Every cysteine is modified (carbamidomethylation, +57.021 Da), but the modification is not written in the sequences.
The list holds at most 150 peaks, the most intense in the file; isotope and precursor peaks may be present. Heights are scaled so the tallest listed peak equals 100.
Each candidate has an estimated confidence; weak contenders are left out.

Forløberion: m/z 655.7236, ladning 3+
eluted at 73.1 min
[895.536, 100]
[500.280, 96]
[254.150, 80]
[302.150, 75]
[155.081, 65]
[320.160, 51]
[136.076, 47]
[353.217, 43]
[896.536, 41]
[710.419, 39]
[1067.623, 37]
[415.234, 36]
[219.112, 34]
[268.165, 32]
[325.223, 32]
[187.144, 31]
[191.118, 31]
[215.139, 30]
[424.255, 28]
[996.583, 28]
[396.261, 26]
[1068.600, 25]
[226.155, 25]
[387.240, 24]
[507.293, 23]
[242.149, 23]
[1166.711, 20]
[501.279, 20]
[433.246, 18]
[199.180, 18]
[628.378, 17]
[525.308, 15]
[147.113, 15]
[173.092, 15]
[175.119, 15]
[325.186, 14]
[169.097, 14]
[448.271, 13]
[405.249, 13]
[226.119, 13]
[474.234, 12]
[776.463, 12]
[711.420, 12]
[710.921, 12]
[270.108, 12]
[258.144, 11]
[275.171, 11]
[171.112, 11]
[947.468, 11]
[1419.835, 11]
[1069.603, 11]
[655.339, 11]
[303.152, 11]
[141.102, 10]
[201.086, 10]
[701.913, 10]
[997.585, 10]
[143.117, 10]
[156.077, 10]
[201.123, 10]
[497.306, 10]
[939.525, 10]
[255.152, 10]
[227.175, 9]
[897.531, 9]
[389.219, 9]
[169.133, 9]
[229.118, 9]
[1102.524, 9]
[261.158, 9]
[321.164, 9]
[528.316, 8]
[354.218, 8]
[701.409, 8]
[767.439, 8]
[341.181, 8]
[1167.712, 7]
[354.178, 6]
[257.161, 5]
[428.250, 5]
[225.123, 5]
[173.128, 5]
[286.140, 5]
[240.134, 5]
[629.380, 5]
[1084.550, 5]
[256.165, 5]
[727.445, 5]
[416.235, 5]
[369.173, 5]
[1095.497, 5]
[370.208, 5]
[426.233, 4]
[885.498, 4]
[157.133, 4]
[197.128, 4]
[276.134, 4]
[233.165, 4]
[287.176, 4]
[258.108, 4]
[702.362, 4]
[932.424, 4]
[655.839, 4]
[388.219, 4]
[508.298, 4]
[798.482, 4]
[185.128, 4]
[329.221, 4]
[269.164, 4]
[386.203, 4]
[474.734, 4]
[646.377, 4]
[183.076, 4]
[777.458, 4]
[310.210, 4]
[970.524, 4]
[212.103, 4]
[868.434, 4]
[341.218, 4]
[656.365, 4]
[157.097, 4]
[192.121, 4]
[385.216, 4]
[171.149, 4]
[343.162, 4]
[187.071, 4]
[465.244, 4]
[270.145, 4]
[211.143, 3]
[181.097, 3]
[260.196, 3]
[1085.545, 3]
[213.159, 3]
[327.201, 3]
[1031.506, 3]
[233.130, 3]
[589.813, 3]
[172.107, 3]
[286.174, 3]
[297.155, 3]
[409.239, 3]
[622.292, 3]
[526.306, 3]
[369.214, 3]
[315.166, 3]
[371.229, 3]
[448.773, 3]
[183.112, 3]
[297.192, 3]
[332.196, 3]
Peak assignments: y1 +K 147.11, y2 +Q 275.17, y4 +PQ 500.28, y5 +K 628.38, y6 +V 727.45, y7 +A 798.48, y8 +P 895.54, y8^2 448.27, y9 +T 996.58, y10 +A 1067.62, y14 1419.84, y14^2 710.42, b2 +FA 219.11, b3 +T 320.16, b4 +L 433.25, y2-H2O 257.16, y2-NH3 258.14, y3-NH3 386.20, y10-H2O^2 525.31, y14-H2O^2 701.41, b3-H2O 302.15, b4-H2O 415.23, b5-H2O 528.32, a2 191.12, a4 405.25, int PA-CO 141.10, int VA-CO 143.12, int PG 155.08, int GV 157.10, int PA 169.10, int VA 171.11, int AT 173.09, int TL-CO 187.14, int TL-H2O 197.13, int LI-CO 199.18, int IP 211.14, int TL 215.14, int PQ 226.12, int KP 226.16, int LI 227.18, int PGV 254.15, int GVV 256.17, int IPG 268.17, int ATP 270.15, int ATL 286.17, int VKP 325.22, int GVVA 327.20, int ATPA 341.18, int PGVV 353.22, int PQQ 354.18, int VATP 369.21, int VVAT 371.23, int PAVK 396.26, int PGVVA 424.26, a2 iso1 192.12, int PGV iso1 255.15, b3-H2O iso1 303.15, b3 iso1 321.16, int PGVV iso1 354.22, b4-H2O iso1 416.24, y8^2 iso1 448.77, y4 iso1 501.28, y5 iso1 629.38, y14-H2O^2 iso1 701.91, y14^2 iso1 710.92, y14^2 iso2 711.42, y8 iso1 896.54, y9 iso1 997.59
Suggested sequence: FATLIPGVVATPAVKPQQK
Conf.: very strong, 99%
Formula: C92H153N23O24 | Mass error: +1.6 ppm | Source protein: Uncharacterized protein (PANT1444_LOCUS19509, A0A7S0I1X1) | Location: 430-448 | Observed mass: 1964.149 Da | Stretches of unproven order: F1-A2, P6-V9, P16-Q17

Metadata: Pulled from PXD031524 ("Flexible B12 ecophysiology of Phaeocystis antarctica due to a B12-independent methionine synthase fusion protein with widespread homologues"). Species: Phaeocystis antarctica. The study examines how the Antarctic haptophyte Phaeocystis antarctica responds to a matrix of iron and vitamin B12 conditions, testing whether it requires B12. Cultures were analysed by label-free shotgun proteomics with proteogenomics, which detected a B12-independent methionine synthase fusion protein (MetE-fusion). Protein digestion was performed with trypsin. Instrument | Q Exactive.